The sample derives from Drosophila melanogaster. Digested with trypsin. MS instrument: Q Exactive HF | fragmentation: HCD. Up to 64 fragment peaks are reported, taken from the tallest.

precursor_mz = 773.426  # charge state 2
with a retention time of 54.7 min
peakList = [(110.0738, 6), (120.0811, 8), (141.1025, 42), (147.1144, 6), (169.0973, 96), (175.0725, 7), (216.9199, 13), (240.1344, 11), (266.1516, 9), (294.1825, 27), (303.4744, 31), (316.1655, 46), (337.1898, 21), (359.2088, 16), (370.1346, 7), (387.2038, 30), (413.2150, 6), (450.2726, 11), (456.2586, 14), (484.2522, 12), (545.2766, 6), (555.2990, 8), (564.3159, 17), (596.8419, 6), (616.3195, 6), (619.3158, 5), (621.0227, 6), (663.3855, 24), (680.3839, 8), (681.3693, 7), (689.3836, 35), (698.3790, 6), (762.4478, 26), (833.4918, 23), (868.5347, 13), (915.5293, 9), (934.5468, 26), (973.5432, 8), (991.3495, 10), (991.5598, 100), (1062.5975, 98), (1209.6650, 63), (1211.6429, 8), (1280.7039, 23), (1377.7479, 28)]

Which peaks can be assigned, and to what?
147.1144 [y1]; 294.1825 [y2]; 450.2726 [y4]; 564.3159 [y5]; 663.3855 [y6]; 762.4478 [y7]; 833.4918 [y8]; 934.5468 [y9]; 991.5598 [y10]; 1062.5975 [y11]; 1209.6650 [y12]; 1280.7039 [y13]; 1377.7479 [y14]; 689.3836 [y14^2]; 169.0973 [b2]; 266.1516 [b3]; 337.1898 [b4]; 484.2522 [b5]; 555.2990 [b6]; 973.5432 [y10-H2O]; 680.3839 [y14-H2O^2]; 141.1025 [a2]; 456.2586 [a5]; 240.1344 [internal-APA]; 316.1655 [internal-PAF]; 387.2038 [internal-APAF]; 545.2766 [internal-PAFAGT]; 120.0811 [immonium F]

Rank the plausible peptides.
PAPAFAGTAVVNGVFK
Confidence: confident, 99%
Runners-up: none in contention